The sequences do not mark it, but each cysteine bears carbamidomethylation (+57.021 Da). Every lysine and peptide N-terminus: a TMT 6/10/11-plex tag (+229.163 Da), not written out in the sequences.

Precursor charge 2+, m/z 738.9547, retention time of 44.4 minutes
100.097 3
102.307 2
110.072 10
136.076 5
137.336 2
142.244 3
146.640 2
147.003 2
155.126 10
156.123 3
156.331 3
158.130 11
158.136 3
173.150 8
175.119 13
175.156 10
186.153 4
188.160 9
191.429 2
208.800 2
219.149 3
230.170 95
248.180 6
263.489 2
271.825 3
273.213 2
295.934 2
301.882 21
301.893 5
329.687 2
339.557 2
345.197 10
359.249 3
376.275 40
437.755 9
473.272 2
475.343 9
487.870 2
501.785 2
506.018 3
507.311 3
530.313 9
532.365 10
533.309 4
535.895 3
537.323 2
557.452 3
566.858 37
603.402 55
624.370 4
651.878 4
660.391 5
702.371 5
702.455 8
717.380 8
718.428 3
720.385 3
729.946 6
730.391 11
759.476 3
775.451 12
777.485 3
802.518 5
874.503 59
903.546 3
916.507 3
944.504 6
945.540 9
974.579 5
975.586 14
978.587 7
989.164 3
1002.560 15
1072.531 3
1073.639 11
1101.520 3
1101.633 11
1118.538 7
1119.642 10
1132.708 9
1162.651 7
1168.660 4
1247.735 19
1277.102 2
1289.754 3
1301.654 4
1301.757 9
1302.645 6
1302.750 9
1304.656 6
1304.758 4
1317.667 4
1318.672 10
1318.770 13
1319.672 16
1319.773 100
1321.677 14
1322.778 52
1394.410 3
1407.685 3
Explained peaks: y1 = 376.275 | y2 = 475.343 | y3 = 532.365 | y4 = 603.402 | y5 = 718.428 | y6 = 775.451 | y7 = 1132.708 | y7^2 = 566.858 | b1 = 345.197 | b2 = 702.455 | b3 = 759.476 | b4 = 874.503 | b4^2 = 437.755 | b5 = 945.540 | b5^2 = 473.272 | b6 = 1002.560 | b6^2 = 501.785 | b7 = 1101.633 | y1-NH3 = 359.249 | a7 = 1073.639 | precursor-H2O^2 = 729.946 | int(KGD) = 530.313 | cleaved tag = 230.170
Possible identities:
  DKGDAGVK, 0.99
Modified residues: only the fixed ones | Calculated monoisotopic mass: 1475.8916 Da | Mass error: +2.2 ppm | Matched intensity: 43% | Backbone bonds with an ion: 7 of 7 | Taxon: Mus musculus | Residues the ladder does not order: none

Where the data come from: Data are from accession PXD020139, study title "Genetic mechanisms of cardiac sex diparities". The sample analysed here came from Mus musculus. Recorded for this sample: material: heart; mixed conditions: sexes and strains or genotypes in one TMT set; fraction: 3. Digest: trypsin. The instrument was Q Exactive HF, and the fragmentation method was HCD.